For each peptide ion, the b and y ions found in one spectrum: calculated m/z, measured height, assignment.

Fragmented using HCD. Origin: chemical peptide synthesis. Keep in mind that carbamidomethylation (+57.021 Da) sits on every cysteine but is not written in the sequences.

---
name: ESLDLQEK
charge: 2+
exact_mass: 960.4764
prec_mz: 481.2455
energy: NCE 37
x: [632.33,517.30,276.16,404.21,147.11,745.41,217.08,832.44,259.15]
ab: [100,62,45,25,23,17,9,7,5]
label: ["y5","y4","y2","y3","y1","y6","b2","y7","y4^2+"]

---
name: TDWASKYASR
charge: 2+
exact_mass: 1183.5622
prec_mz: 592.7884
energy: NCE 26
x: [484.75,711.38,782.42,496.25,403.16,542.26,624.35,968.49,474.20,217.08,333.19,175.12,262.15,561.23,391.71,852.39]
ab: [100,37,31,18,17,14,12,12,10,8,7,4,4,4,3,2]
label: ["y8^2+","y6","y7","y4","b3","y9^2+","y5","y8","b4","b2","y3","y1","y2","b5","y7^2+","b7"]

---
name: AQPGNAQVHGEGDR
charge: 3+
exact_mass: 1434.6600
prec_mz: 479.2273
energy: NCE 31
x: [618.79,200.10,670.29,533.23,570.26,769.36,175.12,468.22,541.75,897.42,347.17,484.73,335.65,968.45,1139.52,385.18,449.21,476.21,1082.50]
ab: [100,29,29,25,24,14,9,9,9,9,6,6,5,4,3,2,2,2,1]
label: ["y12^2+","b2","y6","y5","y11^2+","y7","y1","b5","y10^2+","y8","y3","y9^2+","y6^2+","y9","y11","y7^2+","y8^2+","y4","y10"]

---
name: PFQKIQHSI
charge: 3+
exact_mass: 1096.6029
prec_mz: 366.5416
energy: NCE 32
x: [110.07,356.19,132.10,725.43,245.13,219.13,484.25,373.19,597.34,501.28,242.63,440.25,500.78,299.17,363.22]
ab: [100,60,57,47,44,42,28,27,24,16,15,11,9,5,5]
label: ["immonium H","y3","y1","y6","b2","y2","y4","b3","y5","b4","y4^2+","b7^2+","y8^2+","y5^2+","y6^2+"]

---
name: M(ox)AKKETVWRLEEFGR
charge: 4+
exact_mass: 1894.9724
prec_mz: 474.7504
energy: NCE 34
x: [546.78,596.32,646.84,379.21,711.36,775.41,453.74,508.25,232.14,175.12,559.97,750.38,583.65,637.29,219.08,302.66,517.28,604.31,190.11,353.18]
ab: [100,36,26,14,14,10,9,8,7,6,5,5,4,3,2,2,2,2,1,1]
label: ["y8^2+","y9^2+","y10^2+","y3","y11^2+","y12^2+","y7^2+","y4","y2","y1","y13^3+","y6","y14^3+","y5","b2","b5^2+","y12^3+","b5","y3^2+","b6^2+"]

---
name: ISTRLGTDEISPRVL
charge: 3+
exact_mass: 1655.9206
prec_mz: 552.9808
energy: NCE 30
x: [571.36,772.43,973.49,484.32,728.91,729.43,132.10,201.12,684.44,844.45,487.25,763.42,813.48,242.67,286.18,422.73,458.27,587.31,231.17,387.27,628.38,678.39,1086.58,342.72,713.89,928.51]
ab: [100,92,62,54,37,33,31,31,30,17,14,12,11,8,8,4,4,4,3,3,3,3,3,2,2,2]
label: ["y5","y14^2+","b9","y4","y13^2+","b7","y1","b2","y6","b8","b9^2+","b14^2+","y7","y4^2+","y5^2+","b8^2+","b4","b11^2+","y2","y3","b6","y12^2+","y10","y6^2+","b13^2+","y8"]